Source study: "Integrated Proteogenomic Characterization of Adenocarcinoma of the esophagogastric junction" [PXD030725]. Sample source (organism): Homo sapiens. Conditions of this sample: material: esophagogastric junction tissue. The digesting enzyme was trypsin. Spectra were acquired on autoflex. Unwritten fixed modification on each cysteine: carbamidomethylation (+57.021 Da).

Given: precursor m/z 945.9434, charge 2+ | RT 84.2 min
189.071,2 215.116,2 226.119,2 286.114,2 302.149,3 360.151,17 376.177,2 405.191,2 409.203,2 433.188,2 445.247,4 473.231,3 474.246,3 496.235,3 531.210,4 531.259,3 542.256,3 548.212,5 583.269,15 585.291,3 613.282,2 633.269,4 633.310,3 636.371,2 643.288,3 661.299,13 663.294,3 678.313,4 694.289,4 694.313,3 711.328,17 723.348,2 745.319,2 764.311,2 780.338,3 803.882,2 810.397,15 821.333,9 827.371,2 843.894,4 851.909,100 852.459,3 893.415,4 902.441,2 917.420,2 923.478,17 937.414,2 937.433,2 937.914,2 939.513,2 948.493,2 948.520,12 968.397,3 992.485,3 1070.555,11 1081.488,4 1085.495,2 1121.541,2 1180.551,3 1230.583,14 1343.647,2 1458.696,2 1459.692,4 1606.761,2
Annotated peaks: 409.203 y3 +DFK, 496.235 y4 +S, 583.269 y5 +S, 711.328 y6 +Q, 810.397 y7 +V, 923.478 y8 +L, 1070.555 y9 +F, 1230.583 y10 +C, 1343.647 y11 +L, 1458.696 y12 +D, 851.909 y14++ +PF, 917.420 y15++ +M, 189.071 b2 +GM, 433.188 b4 +PF, 548.212 b5 +D, 661.299 b6 +L, 821.333 b7 +C, 968.397 b8 +F, 1081.488 b9 +L, 1180.551 b10 +V, 694.313 y6-NH3, 643.288 b6-H2O, 405.191 a4, 937.433 precursor-NH3++, 360.151 internal PFD, 633.269 internal PFDLC, 780.338 internal PFDLCF
Proposed peptide: GMPFDLCFLVQSSDFK (confidence 99%)
Calculated mass: 1889.8692 Da | Mass error: +1.6 ppm | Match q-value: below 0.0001